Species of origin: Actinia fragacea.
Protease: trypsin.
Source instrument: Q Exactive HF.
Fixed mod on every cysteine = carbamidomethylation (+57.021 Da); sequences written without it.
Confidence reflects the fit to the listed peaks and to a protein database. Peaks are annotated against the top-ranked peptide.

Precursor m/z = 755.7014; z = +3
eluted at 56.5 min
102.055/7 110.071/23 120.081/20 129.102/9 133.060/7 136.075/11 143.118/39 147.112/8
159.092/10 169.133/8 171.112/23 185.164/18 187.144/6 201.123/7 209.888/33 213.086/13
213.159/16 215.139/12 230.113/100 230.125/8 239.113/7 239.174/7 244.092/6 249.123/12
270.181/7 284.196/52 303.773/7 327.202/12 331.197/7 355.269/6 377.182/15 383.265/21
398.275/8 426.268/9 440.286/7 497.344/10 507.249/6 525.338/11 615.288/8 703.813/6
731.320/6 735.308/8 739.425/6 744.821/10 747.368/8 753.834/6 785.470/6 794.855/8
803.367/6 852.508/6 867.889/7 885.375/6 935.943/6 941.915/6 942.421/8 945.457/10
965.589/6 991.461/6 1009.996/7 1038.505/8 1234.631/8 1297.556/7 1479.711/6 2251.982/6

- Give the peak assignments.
  y(1) +N 133.060; y(2) +P 230.113; y(3) +F 377.182; y(5) +HT 615.288; y(12)²⁺ 735.308; y(14)²⁺ +WN 885.375; y(15)²⁺ +L 941.915; b(2) +GL 171.112; b(3) +I 284.196; b(4) +V 383.265; y(2)-NH3 213.086; a(2) 143.118; a(4) 355.269; internal-IV-CO 185.164; internal-IV 213.159; internal-HT 239.113; internal-TF 249.123; immonium E 102.055; immonium H 110.071; immonium F 120.081; immonium W 159.092; y(15)²⁺ iso1 942.421

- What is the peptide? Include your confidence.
  1. GLIVLWNHESCNVQHTFPN [99%]